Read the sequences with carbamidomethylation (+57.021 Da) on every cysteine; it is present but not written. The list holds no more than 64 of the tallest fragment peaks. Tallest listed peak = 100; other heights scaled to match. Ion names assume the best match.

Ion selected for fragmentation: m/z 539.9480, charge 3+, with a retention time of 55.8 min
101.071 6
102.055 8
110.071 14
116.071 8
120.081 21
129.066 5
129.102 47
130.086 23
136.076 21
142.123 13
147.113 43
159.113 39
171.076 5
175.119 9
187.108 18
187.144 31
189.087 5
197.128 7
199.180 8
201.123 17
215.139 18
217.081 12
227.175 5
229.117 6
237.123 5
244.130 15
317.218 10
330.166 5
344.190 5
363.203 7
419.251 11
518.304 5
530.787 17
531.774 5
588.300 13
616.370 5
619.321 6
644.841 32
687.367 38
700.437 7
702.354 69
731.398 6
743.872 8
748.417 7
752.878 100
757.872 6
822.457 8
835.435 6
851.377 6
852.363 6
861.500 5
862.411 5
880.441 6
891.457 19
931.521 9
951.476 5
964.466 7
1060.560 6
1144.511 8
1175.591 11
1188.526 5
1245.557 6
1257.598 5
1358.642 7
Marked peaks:
147.11,y1
317.22,y3
159.11,y3++
731.40,y6
931.52,y8
1060.56,y9
530.79,y9++
1175.59,y10
588.30,y10++
644.84,y11++
702.35,y12++
752.88,y13++
215.14,b2
330.17,b3
1358.64,b12
129.10,y1-H2O
130.09,y1-NH3
743.87,y13-H2O++
197.13,b2-H2O
187.14,a2
189.09,int. TD-CO
201.12,int. TV
217.08,int. TD
229.12,int. DL
102.06,imm E
Proposed peptides:
* ITDLDETVREEGIK	firm, 99%
Mods: none
Monoisotopic mass: 1616.8257 Da
Error: -2.2 ppm
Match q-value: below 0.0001
Protein: TonB-dependent receptor (DWX27_11325, A0AAQ0LNQ0)
Species: Bacteroides intestinalis
Residues the ladder does not order: T7-V8, R9-E11

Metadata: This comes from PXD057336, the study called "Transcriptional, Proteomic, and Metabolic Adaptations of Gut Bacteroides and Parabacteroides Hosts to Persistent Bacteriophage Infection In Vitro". Digestion protease: trypsin. Acquisition details: instrument Orbitrap Exploris 480, fragmentation HCD.